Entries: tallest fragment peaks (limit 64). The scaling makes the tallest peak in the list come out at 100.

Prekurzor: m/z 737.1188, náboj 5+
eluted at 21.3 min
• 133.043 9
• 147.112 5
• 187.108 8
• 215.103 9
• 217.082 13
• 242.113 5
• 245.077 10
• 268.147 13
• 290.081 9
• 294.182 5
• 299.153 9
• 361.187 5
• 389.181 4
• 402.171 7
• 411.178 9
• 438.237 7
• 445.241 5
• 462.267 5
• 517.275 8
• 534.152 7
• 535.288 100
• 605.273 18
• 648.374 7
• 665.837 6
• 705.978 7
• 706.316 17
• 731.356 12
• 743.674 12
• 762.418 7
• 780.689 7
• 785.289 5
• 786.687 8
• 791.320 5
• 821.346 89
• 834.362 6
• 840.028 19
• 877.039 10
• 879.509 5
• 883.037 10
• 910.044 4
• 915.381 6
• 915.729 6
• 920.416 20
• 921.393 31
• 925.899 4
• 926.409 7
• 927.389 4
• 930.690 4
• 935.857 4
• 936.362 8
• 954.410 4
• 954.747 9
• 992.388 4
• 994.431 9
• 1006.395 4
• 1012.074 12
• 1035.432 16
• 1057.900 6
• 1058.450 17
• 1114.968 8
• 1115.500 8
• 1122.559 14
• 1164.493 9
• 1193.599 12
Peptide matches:
1. KGTTGC(cam)TDVDEC(cam)EIGAHNC(cam)DMHASC(cam)LNIPGSFK (confidence 99%)
Mods: carbamidomethylation on C6, carbamidomethylation on C12, carbamidomethylation on C19 and carbamidomethylation on C25
Chemical formula: C148H233N45O55S5
Calculated monoisotopic mass: 3680.5422 Da
Cleavages seen: 23 of 32
Protein: Fibrillin-2 (FBN2, P35556)
Protein's organism: Homo sapiens
Precursor neutral mass: 3680.558 Da
Fragment ions:
535.288  y5
821.346  b8
921.393  y24+++
920.416  b9
840.028  y22+++
605.273  b6
1058.450  y19++
706.316  b7
1035.432  b10
1122.559  y10
268.147  y5++
217.082  internal-TD
1012.074  b27+++
731.356  y13++
743.674  y20+++
1193.599  y11
883.037  y23+++
245.077  internal-DE
411.178  b8++
133.043  immonium C(cam)
215.103  internal-DV
994.431  y17++
290.081  internal-EC(cam)
954.747  y25+++ iso1
1164.493  b11
936.362  b25+++
187.108  internal-DV-CO
517.275  y5-H2O
786.687  y21+++
648.374  y6
402.171  b8-H2O++
438.237  y4
762.418  y7
926.409  y16++ iso1
705.978  y19+++
534.152  internal-DEC(cam)E
665.837  y12++
242.113  internal-PGS
445.241  b5
294.182  y2
147.112  y1
389.181  internal-PGSF
954.410  y25+++
925.899  y16++

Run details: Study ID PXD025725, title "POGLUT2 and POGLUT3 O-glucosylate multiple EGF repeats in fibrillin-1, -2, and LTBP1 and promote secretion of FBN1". Species: Homo sapiens. The proteins underwent trypsin digestion. The mass spectrometer used was Q Exactive, with HCD as the fragmentation method.